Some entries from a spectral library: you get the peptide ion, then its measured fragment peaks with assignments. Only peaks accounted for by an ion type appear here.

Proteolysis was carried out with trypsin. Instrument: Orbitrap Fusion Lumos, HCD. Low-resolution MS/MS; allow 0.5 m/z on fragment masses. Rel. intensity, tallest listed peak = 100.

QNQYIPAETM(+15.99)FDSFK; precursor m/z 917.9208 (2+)
225.1;7.4%[b2-H2O] 226.1;13.1%[b2-NH3] 243.1;22.1%[b2] 353.2;11.2%[b3-H2O] 354.1;73.3%[b3-NH3] 355.1;10.3%[b3-NH3 isotope] 371.2;33.3%[b3] 372.2;6.1%[b3 isotope]
381.2;8.7%[y3] 496.3;6.2%[y4] 506.2;5.3%[a4] 516.2;23.5%[b4-H2O] 517.2;36.3%[b4-NH3] 518.3;6.6%[b4-NH3 isotope] 534.3;26.5%[b4] 535.3;6.0%[b4 isotope]
595.1;8.0%[y10^2+] 629.4;16.4%[b5-H2O] 643.4;7.4%[y5] 647.4;6.5%[b5] 726.5;7.1%[b6-H2O] 744.4;8.5%[b6] 790.4;4.8%[y6] 891.4;9.2%[y7]
909.1;4.8%[p-H2O^2+] 1020.4;5.5%[y8] 1027.5;6.3%[b9-H2O] 1091.5;4.8%[y9] 1170.6;7.3%[y10-H2O] 1188.6;100.0%[y10] 1189.6;73.0%[y10 isotope] 1301.7;13.7%[y11]
1302.6;10.7%[y11 isotope] 1464.8;7.4%[y12] 1465.8;5.9%[y12 isotope]
Estimated confidence: 0.99

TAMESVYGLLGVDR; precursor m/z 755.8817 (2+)
173.0;19.3%[b2] 175.1;20.4%[y1] 304.1;16.4%[b3] 429.2;23.4%[y4-NH3] 446.3;32.3%[y4] 559.3;37.4%[y5] 672.3;15.8%[y6] 729.4;63.0%[y7]
730.4;23.4%[y7 isotope] 892.5;100.0%[y8] 893.5;34.8%[y8 isotope] 991.6;35.6%[y9] 1078.7;58.8%[y10] 1079.7;45.3%[y10 isotope] 1207.6;37.1%[y11] 1208.6;21.8%[y11 isotope]
1338.7;19.6%[y12]
Estimated confidence: 0.99

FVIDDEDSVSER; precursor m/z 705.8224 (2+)
219.2;60.6%[a2] 247.1;28.6%[b2] 286.2;8.6%[y2-H2O] 342.3;9.6%[b3-H2O] 391.3;7.7%[y3] 458.4;7.8%[b4-NH3] 577.3;23.9%[y5] 692.4;14.2%[y6]
821.5;18.7%[y7] 936.4;42.7%[y8] 937.5;18.3%[y8 isotope] 1051.5;73.4%[y9] 1052.4;34.7%[y9 isotope] 1164.6;100.0%[y10] 1165.6;38.6%[y10 isotope]
Estimated confidence: 0.99

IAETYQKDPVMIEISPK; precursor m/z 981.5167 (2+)
185.1;18.0%[b2] 244.1;74.0%[y2] 314.2;23.4%[b3] 331.2;44.7%[y3] 397.2;12.9%[b4-H2O] 415.3;18.2%[b4] 444.2;21.5%[y4] 550.3;18.5%[a5]
560.3;12.3%[b5-H2O] 573.3;29.5%[y5] 574.2;12.9%[y5 isotope] 578.3;10.7%[b5] 686.5;19.2%[y6] 706.3;17.6%[b6] 760.2;15.2%[b13^2+] 817.5;23.5%[y7 or b7-NH3]
825.2;26.9%[y14^2+] 880.7;15.3%[y15-H2O^2+] 889.5;12.1%[y15^2+] 925.2;25.5%[y16^2+] 949.5;45.5%[b8] 950.5;21.0%[b8 isotope] 972.8;25.8%[p-H2O^2+] 1013.6;100.0%[y9]
1014.6;40.9%[y9 isotope] 1128.6;72.3%[y10] 1129.6;30.3%[y10 isotope] 1145.6;26.2%[b10] 1256.7;57.3%[y11] 1257.8;31.1%[y11 isotope] 1276.7;19.7%[b11] 1277.6;12.7%[b11 isotope]
1384.8;32.0%[y12] 1385.8;17.5%[y12 isotope] 1389.8;12.9%[b12] 1518.8;15.1%[b13] 1519.8;9.3%[b13 isotope] 1548.0;14.0%[y13] 1548.8;11.2%[y13 isotope] 1719.0;9.5%[b15]
Estimated confidence: 0.99

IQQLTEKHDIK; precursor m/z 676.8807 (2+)
214.2;18.7%[a2] 225.2;28.8%[b2-NH3] 242.2;96.9%[b2] 260.2;66.0%[y2] 370.2;55.0%[b3] 375.3;29.1%[y3] 483.3;12.5%[b4] 494.4;14.2%[y4-H2O]
512.3;51.4%[y4] 513.3;17.4%[y4 isotope] 547.5;88.4%[b9^2+ or y9-H2O^2+] 556.2;37.1%[y9^2+] 620.4;40.3%[y10^2+] 640.4;38.9%[y5] 641.4;12.8%[y5 isotope] 667.7;54.7%[p-H2O^2+]
769.5;24.8%[y6] 852.5;26.1%[y7-H2O] 870.5;97.5%[y7] 871.5;38.4%[y7 isotope] 960.5;19.1%[b8-H2O] 965.5;27.5%[y8-H2O] 983.6;70.3%[y8] 984.6;37.6%[y8 isotope]
1076.6;17.2%[b9-NH3] 1093.6;88.3%[b9] 1111.6;100.0%[y9] 1112.6;48.9%[y9 isotope] 1206.7;13.8%[b10]
Estimated confidence: 0.99

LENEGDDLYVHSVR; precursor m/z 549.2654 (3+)
175.1;38.4%[y1] 215.2;98.1%[a2] 243.1;35.8%[b2] 361.3;53.6%[y3] 380.9;40.8%[y6^2+] 498.4;100.0%[y4] 552.4;27.5%[y9^2+] 597.4;77.6%[y5]
598.3;38.1%[y5 isotope] 636.5;26.6%[y11-H2O^2+] 702.6;41.1%[y12^2+] 760.4;85.3%[y6] 761.5;32.8%[y6 isotope] 873.4;32.3%[y7] 1103.6;27.2%[y9] 1160.7;66.6%[y10]
Estimated confidence: 0.99